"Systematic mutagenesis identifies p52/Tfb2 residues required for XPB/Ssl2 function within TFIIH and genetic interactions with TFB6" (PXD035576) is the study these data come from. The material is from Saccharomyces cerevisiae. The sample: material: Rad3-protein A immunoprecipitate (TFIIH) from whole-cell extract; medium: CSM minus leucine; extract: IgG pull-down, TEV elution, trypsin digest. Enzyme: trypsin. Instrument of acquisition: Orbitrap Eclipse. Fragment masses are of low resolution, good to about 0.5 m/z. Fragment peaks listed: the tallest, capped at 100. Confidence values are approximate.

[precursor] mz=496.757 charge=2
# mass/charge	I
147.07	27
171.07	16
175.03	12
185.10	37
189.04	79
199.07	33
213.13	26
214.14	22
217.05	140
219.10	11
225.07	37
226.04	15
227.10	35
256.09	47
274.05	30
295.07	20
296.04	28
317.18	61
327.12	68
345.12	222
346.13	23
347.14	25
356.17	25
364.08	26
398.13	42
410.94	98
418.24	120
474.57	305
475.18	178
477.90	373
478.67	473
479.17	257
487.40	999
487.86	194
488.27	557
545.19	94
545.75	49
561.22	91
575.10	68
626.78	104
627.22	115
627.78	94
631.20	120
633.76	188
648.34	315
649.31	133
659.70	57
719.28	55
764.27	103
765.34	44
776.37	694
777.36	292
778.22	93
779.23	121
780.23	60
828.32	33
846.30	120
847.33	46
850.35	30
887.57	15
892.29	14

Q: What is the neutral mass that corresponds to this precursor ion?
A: The neutral mass is 991.499 Da, from (m/z − 1.00728) × 2.

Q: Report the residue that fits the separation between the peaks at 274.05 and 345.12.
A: The difference is 71.07, which corresponds to alanine (A), residue mass 71.04.

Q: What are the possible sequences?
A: DTGAMVTGLK (99%)

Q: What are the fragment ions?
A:
  147.07 y1
  189.04 a2
  199.07 b2-H2O
  217.05 b2
  256.09 b3-H2O
  274.05 b3
  327.12 b4-H2O
  345.12 b4
  418.24 y4
  487.40 prec-H2O²⁺
  575.10 b6
  648.34 y6
  649.31 y6 isotope
  776.37 y8
  777.36 y8 isotope
  828.32 b9-H2O
  846.30 b9
  847.33 b9 isotope

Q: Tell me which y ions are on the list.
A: y1, y4, y6 and y8.